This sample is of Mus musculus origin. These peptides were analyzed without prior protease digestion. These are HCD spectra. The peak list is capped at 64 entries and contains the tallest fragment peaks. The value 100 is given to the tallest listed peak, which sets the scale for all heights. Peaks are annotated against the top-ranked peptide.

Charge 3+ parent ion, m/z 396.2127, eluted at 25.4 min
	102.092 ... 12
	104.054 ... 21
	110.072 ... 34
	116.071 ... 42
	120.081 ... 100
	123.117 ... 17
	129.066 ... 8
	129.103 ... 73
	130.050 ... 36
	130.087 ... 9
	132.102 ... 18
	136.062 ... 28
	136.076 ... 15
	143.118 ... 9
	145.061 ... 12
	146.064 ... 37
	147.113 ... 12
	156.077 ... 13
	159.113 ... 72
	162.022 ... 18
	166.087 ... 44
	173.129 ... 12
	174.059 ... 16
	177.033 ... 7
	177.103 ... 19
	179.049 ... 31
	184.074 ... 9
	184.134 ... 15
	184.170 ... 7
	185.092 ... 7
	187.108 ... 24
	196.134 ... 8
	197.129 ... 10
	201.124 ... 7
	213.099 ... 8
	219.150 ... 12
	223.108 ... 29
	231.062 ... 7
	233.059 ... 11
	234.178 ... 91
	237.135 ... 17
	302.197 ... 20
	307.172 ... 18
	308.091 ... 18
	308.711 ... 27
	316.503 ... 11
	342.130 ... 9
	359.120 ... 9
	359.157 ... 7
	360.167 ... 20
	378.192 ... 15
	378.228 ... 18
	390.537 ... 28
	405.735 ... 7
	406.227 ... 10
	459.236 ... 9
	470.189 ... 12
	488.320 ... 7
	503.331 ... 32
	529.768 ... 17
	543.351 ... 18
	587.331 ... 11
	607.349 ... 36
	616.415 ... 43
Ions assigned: y1+ at 166.087, y2+ at 223.108, y3+ at 360.167, y4+ at 459.236, y5+ at 587.331, y9++ at 529.768, b3+ at 359.157, y7-NH3++ at 406.227, b3-NH3+ at 342.130, b4-NH3+ at 470.189, precursor-NH3+++ at 390.537, internal DDQ at 359.120, imm(H) at 110.072, imm(F) at 120.081
Candidate: KDDQLKVHGF
Confidence in the match: 0.99
Close rivals: none found
PTMs: none
Theoretical neutral mass: 1185.6142 Da
Precursor mass error: +1.7 ppm
Intensity explained: 25%
Bond coverage: 7 of 9
Protein's organism: Mus musculus
Observed mass: 1185.616 Da
Stretches of unproven order: Q4-L5